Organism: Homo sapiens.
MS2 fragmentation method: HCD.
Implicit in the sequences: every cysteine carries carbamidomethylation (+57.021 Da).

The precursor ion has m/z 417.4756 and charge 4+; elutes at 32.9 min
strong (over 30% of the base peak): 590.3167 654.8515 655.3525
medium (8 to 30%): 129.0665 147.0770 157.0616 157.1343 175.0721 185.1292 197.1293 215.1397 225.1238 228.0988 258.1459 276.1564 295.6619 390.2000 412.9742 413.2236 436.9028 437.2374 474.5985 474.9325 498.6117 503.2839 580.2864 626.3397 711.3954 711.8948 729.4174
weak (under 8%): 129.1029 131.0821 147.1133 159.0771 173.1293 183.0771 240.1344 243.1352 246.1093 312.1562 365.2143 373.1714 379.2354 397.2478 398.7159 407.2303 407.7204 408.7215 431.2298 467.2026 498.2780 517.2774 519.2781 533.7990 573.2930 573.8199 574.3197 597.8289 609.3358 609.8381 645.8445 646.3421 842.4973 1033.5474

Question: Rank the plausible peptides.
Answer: SSALGGQSHLPIKDEK (confidence 0.99)

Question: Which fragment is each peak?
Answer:
- y1, 147.1133
- y2, 276.1564
- y4, 519.2781
- y6, 729.4174
- y6 2+, 365.2143
- y7, 842.4973
- y9 2+, 533.7990
- y10 2+, 597.8289
- y11 2+, 626.3397
- y12 2+, 654.8515
- y12 3+, 436.9028
- y13 2+, 711.3954
- y13 3+, 474.5985
- y14 3+, 498.2780
- b2, 175.0721
- b3, 246.1093
- y1-H2O, 129.1029
- y2-H2O, 258.1459
- y3-H2O, 373.1714
- y12-H2O 2+, 645.8445
- y12-NH3 2+, 646.3421
- b2-H2O, 157.0616
- b3-H2O, 228.0988
- a2, 147.0770
- parent-H2O 4+, 412.9742
- parent-NH3 4+, 413.2236
- internal SA-CO, 131.0821
- internal AL-CO, 157.1343
- internal SA, 159.0771
- internal AL, 185.1292
- y12 3+ M+1, 437.2374
- y13 3+ M+1, 474.9325
- y12 2+ M+1, 655.3525
- y13 2+ M+1, 711.8948

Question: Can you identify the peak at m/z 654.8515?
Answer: The peak at m/z 654.8515 belongs to y12 2+, i.e. the last 12 residues (GGQSHLPIKDEK), charge 2+.